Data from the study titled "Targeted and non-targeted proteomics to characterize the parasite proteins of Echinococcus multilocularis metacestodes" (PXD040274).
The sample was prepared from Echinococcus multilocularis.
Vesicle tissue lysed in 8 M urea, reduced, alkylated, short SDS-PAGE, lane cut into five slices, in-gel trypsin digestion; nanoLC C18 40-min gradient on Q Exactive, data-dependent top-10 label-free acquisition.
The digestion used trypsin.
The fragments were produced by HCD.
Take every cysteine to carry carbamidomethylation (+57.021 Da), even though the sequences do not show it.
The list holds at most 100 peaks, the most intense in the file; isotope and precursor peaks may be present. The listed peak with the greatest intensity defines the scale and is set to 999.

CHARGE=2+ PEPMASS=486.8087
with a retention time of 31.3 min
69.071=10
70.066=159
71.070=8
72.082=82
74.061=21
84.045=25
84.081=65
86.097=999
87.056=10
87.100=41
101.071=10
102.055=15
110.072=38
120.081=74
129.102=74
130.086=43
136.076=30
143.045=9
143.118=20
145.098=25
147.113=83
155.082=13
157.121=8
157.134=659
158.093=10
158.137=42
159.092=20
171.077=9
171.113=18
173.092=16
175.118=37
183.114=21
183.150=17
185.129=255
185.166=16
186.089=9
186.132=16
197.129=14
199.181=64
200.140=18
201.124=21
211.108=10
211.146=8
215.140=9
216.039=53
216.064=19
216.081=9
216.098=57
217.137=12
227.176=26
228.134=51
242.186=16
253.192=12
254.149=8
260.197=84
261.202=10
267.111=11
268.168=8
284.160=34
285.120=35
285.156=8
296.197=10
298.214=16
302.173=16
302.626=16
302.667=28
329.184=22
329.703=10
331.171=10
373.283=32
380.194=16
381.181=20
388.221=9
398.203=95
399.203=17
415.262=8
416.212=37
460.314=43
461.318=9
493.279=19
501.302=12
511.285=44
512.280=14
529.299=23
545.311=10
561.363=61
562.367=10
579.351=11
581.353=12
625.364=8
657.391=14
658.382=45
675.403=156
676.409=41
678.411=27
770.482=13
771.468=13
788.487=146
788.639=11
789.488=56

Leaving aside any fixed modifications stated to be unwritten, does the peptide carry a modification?
None.

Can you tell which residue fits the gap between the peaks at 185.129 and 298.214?
The spacing comes out at 113.085. That corresponds to leucine or isoleucine (L/I), residue mass 113.084.

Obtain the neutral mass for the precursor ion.
Computed: 971.603 Da. Method: (m/z − 1.00728) × 2.

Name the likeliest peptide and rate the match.
ALLNTSILK, 99%

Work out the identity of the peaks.
147.113 is y1, 260.197 is y2, 373.283 is y3, 460.314 is y4, 561.363 is y5, 675.403 is y6, 788.487 is y7, 185.129 is b2, 298.214 is b3, 129.102 is y1-H2O, 130.086 is y1-NH3, 242.186 is y2-H2O, 657.391 is y6-H2O, 658.382 is y6-NH3, 770.482 is y7-H2O, 771.468 is y7-NH3, 157.134 is a2, 183.114 is internal-SI-H2O, 199.181 is internal-LL-CO, 200.140 is internal-LN-CO, 201.124 is internal-SI, 216.098 is internal-NT, 227.176 is internal-LL, 228.134 is internal-LN, 284.160 is internal-TSI-H2O, 302.173 is internal-TSI, 329.184 is internal-LNT, 416.212 is internal-LNTS, 74.061 is Imm-T, 84.081 is Imm-K-NH3, 86.097 is Imm-L/I, 87.056 is Imm-N, 87.100 is Imm-L/I+i, 158.137 is a2+i, 186.132 is b2+i, 261.202 is y2+i, 461.318 is y4+i, 562.367 is y5+i, 676.409 is y6+i, 789.488 is y7+i

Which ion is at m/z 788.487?
At m/z 788.487: y7, corresponding to the last 7 residues (LNTSILK), charge 1+.

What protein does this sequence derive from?
NIF3-like protein 1 (EmuJ_001028000, A0A068YJW5), residues 216 to 224.

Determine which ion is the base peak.
The peak at m/z 86.097 belongs to Imm-L/I, i.e. the immonium ion of leucine or isoleucine.

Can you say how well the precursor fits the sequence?
Compared with the calculated m/z (486.8080), the error amounts to +1.4 ppm.